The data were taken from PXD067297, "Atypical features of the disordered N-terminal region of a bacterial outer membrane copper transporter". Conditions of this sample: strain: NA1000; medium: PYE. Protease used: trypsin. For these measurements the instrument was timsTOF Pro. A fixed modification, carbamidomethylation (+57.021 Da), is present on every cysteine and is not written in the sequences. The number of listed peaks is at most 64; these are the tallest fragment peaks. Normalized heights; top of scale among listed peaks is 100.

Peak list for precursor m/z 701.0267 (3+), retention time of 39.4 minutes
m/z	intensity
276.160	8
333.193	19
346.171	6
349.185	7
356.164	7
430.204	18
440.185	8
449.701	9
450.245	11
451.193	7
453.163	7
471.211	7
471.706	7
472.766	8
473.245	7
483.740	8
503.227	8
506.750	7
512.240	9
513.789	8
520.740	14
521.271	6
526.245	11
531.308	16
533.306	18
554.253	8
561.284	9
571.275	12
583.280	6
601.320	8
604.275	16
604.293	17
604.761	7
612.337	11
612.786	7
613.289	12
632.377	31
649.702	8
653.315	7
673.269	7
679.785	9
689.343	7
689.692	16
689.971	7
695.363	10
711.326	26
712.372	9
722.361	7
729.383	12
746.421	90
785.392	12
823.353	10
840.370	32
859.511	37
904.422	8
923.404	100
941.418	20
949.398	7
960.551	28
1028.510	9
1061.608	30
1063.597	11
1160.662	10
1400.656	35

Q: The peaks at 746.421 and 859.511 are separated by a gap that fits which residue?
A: Delta = 113.090; match: leucine or isoleucine (L/I) (residue mass 113.084).

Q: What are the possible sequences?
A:
1. M[+15.9949]AGHLGQETVTTLNVTVWK, secure

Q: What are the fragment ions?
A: 333.193 y2, 356.164 b7++, 471.211 b9++, 512.240 b10-NH3++, 520.740 b10++, 526.245 b5, 531.308 y9++, 533.306 y4, 571.275 b11++, 612.786 b12-H2O++, 613.289 b12-NH3++, 632.377 y5, 695.363 prec-NH3+++, 711.326 b7, 746.421 y6, 823.353 b8-NH3, 840.370 b8, 859.511 y7, 923.404 b9-H2O, 941.418 b9, 960.551 y8, 1061.608 y9, 1160.662 y10